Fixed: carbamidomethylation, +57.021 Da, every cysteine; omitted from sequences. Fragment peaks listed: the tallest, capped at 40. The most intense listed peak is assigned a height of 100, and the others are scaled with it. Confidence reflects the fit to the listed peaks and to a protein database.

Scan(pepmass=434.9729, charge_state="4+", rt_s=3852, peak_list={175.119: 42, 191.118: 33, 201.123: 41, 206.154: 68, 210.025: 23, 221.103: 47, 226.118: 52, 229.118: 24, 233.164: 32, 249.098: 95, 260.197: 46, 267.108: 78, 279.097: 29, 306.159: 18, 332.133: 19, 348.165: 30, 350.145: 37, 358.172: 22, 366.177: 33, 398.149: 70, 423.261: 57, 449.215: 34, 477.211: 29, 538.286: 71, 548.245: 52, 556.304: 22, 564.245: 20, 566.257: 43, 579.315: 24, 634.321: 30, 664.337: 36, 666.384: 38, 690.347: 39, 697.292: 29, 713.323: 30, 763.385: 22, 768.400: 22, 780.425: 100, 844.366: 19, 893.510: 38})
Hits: {"MEHVEAFINKDYLK": "99%"}
Precursor mass error: +1.2 ppm | Intensity explained: 35% | Backbone bonds with an ion: 8 of 13 | Organism: Salmo salar | Neutral mass: 1735.862 Da | Order not fixed by the main ion series: M1-H3, V4-A6, L13-K14
Peak assignments: 260.197 = y2, 423.261 = y3, 538.286 = y4, 666.384 = y5, 780.425 = y6, 893.510 = y7, 398.149 = b3, 697.292 = b6, 844.366 = b7, 348.165 = int. EHV-H2O, 358.172 = int. NKD, 366.177 = int. EHV

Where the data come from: Source species: Salmo salar. The sample was digested using trypsin. Mass spectrometer used: Q Exactive.